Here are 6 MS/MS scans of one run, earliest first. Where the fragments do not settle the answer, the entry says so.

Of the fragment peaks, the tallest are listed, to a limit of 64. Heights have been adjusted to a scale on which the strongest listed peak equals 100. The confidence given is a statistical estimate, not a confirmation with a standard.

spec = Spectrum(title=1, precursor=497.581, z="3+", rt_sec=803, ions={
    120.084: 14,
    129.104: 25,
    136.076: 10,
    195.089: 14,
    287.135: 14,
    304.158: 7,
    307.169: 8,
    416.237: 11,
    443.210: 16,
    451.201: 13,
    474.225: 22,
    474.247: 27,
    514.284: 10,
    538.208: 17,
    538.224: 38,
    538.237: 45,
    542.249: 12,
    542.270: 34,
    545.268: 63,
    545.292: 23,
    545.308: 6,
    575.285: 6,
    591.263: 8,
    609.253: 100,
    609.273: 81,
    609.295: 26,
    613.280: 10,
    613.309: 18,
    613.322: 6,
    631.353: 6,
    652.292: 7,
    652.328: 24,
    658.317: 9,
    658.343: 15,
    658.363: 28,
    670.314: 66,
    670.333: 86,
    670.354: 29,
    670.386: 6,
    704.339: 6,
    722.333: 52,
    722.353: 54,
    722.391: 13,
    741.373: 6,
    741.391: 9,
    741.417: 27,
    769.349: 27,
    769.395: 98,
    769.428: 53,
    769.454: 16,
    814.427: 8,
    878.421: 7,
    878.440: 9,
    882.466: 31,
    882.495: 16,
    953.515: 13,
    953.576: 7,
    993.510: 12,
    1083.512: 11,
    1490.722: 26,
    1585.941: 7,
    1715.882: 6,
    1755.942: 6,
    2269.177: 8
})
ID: HGTFVAGVIASM(+15.99)RE
Estimated confidence: very strong, 99%
Peak labels:
195.089: b2
287.135: y2-NH3
304.158: y2
443.210: b4
451.201: y3
538.224: y4
542.270: b5
545.268: y5-CH4SO
591.263: y5-H2O
609.273: y5
613.309: b6
652.328: b7-H2O
670.333: b7
704.339: y6-H2O
722.353: y6
769.395: b8
878.440: y8
882.495: b9
953.515: b10

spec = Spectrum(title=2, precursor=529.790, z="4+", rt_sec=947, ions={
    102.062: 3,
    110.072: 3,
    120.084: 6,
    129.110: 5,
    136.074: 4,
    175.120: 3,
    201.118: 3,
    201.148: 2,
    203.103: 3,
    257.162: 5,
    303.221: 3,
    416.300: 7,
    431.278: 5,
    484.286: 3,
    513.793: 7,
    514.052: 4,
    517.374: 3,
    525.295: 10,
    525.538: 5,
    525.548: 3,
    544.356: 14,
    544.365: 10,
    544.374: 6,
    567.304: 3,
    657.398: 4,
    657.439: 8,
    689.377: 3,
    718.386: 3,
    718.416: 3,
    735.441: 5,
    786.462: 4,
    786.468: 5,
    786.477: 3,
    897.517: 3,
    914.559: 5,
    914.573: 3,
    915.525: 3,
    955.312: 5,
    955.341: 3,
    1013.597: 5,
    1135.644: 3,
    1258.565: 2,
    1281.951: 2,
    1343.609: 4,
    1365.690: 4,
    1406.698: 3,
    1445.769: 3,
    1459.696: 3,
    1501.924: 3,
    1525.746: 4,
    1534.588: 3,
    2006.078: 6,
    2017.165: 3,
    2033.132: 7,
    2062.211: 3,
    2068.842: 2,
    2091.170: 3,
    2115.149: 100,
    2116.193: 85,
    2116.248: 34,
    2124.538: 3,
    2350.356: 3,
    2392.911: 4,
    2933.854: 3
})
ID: EEM(+15.99)RKLQATVQELQKRL
Estimated confidence: strong, 90%
Peak labels:
416.300: y3
513.793: parent-CH4SO 4+
525.295: parent-H2O 4+
525.538: parent-NH3 4+
525.548: parent-H2O 4+ 13C
544.356: y4
657.439: y5
786.477: y6
897.517: y7-NH3
914.559: y7
1013.597: y8
1459.696: b12

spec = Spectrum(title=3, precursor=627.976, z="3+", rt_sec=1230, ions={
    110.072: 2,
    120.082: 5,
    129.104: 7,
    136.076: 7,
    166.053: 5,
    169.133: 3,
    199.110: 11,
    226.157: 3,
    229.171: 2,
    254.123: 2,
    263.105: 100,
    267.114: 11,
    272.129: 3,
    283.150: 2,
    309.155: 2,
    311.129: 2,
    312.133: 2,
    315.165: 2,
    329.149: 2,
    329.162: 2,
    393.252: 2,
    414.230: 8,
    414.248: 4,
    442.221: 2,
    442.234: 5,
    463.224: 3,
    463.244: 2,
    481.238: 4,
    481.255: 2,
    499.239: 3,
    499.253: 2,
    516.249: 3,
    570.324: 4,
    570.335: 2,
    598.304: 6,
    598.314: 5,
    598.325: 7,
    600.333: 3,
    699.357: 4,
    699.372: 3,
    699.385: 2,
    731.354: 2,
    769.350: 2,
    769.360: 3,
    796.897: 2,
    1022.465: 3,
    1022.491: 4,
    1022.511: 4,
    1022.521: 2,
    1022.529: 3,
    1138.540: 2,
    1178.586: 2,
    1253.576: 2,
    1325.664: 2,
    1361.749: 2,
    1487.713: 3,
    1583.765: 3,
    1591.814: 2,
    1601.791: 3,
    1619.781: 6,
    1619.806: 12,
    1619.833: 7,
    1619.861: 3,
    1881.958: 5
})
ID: LELCVDAAGHFPIGPDVE
Estimated confidence: weak, 60%
Alternatives: other (weak, 40%)
Peak labels:
110.072: imm H
120.082: imm F
1138.540: y11
1253.576: b12

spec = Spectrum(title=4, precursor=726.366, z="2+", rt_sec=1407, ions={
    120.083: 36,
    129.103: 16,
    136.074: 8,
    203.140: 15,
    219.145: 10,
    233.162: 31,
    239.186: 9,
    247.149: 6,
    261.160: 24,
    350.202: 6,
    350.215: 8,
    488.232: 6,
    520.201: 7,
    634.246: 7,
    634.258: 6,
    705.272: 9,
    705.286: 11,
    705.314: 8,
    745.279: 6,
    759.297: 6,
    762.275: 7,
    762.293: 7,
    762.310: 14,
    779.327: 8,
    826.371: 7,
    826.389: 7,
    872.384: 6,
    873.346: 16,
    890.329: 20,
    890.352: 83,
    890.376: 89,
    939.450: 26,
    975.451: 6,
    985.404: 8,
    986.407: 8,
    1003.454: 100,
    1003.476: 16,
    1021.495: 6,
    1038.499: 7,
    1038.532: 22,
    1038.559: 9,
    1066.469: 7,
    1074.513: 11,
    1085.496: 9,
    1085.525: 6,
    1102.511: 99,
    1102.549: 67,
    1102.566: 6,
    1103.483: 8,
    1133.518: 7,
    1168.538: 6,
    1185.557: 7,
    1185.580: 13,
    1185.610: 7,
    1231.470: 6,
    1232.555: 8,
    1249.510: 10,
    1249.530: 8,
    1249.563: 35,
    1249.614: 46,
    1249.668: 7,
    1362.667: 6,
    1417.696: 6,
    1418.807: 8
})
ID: KEM(+15.99)DNAGQLVFLA
Estimated confidence: very strong, 99%
Peak labels:
120.083: imm F
203.140: y2
350.202: y3
520.201: b4
634.246: b5
705.286: b6
745.279: b7-NH3
762.310: b7
826.371: b8-CH4SO
873.346: b8-NH3
890.376: b8
939.450: b9-CH4SO
975.451: a9
986.407: b9-NH3
1003.454: b9
1085.496: b10-NH3
1102.511: b10
1185.580: b11-CH4SO
1232.555: b11-NH3
1362.667: b12

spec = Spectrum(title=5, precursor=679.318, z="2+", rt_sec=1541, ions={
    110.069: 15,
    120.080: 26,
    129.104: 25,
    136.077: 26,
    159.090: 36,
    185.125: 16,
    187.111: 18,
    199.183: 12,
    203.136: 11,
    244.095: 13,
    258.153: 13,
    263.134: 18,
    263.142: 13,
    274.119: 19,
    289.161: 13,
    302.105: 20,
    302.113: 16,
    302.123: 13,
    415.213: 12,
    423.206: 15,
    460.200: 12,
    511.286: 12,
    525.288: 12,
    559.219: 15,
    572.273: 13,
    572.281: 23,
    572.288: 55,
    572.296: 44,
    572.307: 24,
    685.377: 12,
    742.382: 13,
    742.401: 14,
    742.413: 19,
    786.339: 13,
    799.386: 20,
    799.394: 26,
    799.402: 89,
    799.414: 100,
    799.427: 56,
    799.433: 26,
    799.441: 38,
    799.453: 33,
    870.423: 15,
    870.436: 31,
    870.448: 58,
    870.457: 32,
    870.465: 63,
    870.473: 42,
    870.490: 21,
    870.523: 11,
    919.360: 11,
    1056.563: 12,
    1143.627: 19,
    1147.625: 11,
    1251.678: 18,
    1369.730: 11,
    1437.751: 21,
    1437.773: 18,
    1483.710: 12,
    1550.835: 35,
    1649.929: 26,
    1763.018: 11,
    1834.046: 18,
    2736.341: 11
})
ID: GEDWAGGLPWGGR
Estimated confidence: very strong, 99%
Peak labels:
159.090: imm W
289.161: y3
559.219: b5
572.296: y5
685.377: y6
742.401: y7
786.339: b8
799.427: y8
870.457: y9

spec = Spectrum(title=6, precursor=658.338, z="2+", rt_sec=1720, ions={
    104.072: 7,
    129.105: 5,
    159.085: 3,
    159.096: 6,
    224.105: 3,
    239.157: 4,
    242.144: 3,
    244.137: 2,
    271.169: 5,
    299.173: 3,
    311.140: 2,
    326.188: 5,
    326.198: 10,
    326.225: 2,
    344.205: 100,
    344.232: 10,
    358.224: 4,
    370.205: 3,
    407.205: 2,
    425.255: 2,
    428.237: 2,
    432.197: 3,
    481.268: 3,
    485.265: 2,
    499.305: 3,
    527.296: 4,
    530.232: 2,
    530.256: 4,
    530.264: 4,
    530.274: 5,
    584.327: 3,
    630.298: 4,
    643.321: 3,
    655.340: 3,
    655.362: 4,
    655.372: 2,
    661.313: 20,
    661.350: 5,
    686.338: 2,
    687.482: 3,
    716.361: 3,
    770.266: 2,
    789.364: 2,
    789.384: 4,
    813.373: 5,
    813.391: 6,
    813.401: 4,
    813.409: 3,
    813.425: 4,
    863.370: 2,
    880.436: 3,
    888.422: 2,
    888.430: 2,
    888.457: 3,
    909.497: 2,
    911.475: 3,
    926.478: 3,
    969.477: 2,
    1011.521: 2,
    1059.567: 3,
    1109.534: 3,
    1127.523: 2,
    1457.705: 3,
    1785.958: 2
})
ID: GLAWVGAPSGSSGGI
Estimated confidence: strong, 90%
Peak labels:
428.237: b4
499.305: a5
527.296: b5
584.327: b6
655.362: b7
661.313: y8
789.364: y10
888.430: y11
1109.534: b13-H2O

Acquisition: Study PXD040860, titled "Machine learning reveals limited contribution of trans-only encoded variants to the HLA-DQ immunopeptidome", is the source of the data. Biological source: Homo sapiens. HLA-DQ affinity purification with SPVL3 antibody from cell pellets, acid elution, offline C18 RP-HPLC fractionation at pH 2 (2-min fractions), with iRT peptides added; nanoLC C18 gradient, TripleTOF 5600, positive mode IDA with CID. Recorded for this sample: run type: fraction series; strain: IHW09090; material: HLA-homozygous B lymphoblastoid cells; medium: RPMI with 15% fetal bovine serum and sodium pyruvate; extract: HLA-DQ-bound peptides (SPVL3 antibody affinity eluate); fraction: RP-HPLC fraction 23. These are peptides measured without any protease digest. Measurements were performed with TripleTOF 5600 as the instrument.